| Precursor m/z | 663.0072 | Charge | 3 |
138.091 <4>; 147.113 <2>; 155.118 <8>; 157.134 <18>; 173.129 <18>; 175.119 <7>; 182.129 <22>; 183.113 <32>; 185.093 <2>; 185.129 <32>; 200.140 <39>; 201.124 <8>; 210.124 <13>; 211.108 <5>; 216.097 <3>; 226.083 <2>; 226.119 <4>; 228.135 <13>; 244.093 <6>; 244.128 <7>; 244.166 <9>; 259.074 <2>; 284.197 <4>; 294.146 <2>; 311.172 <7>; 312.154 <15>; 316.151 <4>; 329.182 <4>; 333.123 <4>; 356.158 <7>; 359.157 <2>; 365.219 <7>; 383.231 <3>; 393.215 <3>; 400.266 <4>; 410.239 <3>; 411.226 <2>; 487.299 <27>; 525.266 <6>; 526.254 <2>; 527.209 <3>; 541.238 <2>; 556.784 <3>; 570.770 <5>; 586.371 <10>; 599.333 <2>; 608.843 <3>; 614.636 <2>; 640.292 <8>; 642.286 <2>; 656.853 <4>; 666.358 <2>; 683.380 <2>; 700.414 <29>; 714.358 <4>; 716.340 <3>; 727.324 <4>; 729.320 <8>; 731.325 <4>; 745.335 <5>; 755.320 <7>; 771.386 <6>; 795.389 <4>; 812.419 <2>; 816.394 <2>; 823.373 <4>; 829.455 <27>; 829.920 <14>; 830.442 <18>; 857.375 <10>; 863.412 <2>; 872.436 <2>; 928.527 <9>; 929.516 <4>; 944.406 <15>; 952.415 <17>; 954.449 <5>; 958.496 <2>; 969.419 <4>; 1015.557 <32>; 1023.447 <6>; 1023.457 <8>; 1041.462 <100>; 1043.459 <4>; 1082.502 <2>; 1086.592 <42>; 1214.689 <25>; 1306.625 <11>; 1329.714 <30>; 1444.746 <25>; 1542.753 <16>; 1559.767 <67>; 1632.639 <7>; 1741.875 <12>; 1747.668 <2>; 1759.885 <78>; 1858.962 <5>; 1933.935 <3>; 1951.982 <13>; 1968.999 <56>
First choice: QVTVDDN(deam)KASVENVSRPK, near certain, 98%
Mods: deamidation on N7
Chemical formula: C82H139N25O32
Calculated monoisotopic mass: 1986.0018 Da
Precursor mass error: -1.0 ppm
Bonds covered: 17 of 17
Protein match: Pyruvate carboxylase (SMACR_05967, A0A8S8ZUM7)
Position in protein: 1056-1073
Species: Sordaria macrospora
Annotation: 147.113 = y1, 244.166 = y2, 400.266 = y3, 487.299 = y4, 586.371 = y5, 700.414 = y6, 829.455 = y7, 928.527 = y8, 1015.557 = y9, 1086.592 = y10, 1214.689 = y11, 1329.714 = y12, 1444.746 = y13, 1559.767 = y14, 829.920 = y15^2, 1759.885 = y16, 1858.962 = y17, 228.135 = b2, 329.182 = b3, 872.436 = b16^2, 683.380 = y6-17, 812.419 = y7-17, 599.333 = y11-17^2, 656.853 = y12-17^2, 714.358 = y13-17^2, 1542.753 = y14-17, 771.386 = y14-18^2, 1741.875 = y16-18, 210.124 = b2-18, 211.108 = b2-17, 311.172 = b3-18, 312.154 = b3-17, 410.239 = b4-18, 411.226 = b4-17, 525.266 = b5-18, 526.254 = b5-17, 640.292 = b6-18, 755.320 = b7-18, 954.449 = b9-18, 200.140 = a2, 173.129 = VT-28 internal, 183.113 = VT-18 internal, 201.124 = VT internal, 216.097 = EN-28 internal, 226.083 = EN-18 internal, 244.093 = EN internal, 244.128 = N(deam)K internal, 316.151 = TVD internal, 359.157 = DN(deam)K internal

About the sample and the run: The specimen is from Sordaria macrospora. Experimental condition: material: mycelium; medium: Sordaria Westergaard's medium with 50 nM biotin and 40 mg/L arginine; time: 4 days growth; treatment: biotin boost 10 µM, 30 min; extract: biotin affinity purification (Strep-Tactin). Proteins were proteolysed with trypsin. Measured on Q Exactive HF. Processing: isotope clusters collapsed and converted to charge 1; other peaks left as measured.